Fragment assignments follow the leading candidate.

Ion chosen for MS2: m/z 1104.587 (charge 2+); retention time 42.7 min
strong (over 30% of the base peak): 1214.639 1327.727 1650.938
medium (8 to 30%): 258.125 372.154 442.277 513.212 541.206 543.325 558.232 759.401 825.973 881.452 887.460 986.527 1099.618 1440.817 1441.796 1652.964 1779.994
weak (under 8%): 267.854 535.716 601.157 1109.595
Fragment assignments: y(4) (442.277) | y(5) +T (543.325) | y(7) +DT (759.401) | y(8) +Q (887.460) | y(9) +V (986.527) | y(10) +L (1099.618) | y(11) +D (1214.639) | y(12) +L (1327.727) | y(13) +L (1440.817) | y(15) +PL (1650.938) | y(15)(2+) (825.973) | y(16) +E (1779.994) | b(2) +WA (258.125) | b(5) +GNE (558.232) | b(8) +PLL (881.452) | b(5)-NH3 (541.206) | internal AGNE (372.154)
Call: WAGNEPLLLDLVQDTTPLGR (prob. 99%)
Chemical formula: C99H158N26O31
Intensity explained: 87%
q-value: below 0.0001
Measured neutral mass: 2207.159 Da
Residues whose order the peaks leave open: W1-A2, G3-N4, P6-L7, D14-T15, P17-R20

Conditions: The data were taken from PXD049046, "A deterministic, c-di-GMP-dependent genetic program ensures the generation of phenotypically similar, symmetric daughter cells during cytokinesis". The sample was prepared from Myxococcus xanthus. Sample details: material: cells; treatment: biotin 100 µM and cephalexin 35 µg/ml; time: 4 h; medium: 1% CTT liquid medium; extract: streptavidin enrichment of biotinylated proteins, on-bead tryptic digest. The peptides result from digestion with trypsin. The spectra come from Orbitrap Exploris 480, and fragmentation was by HCD.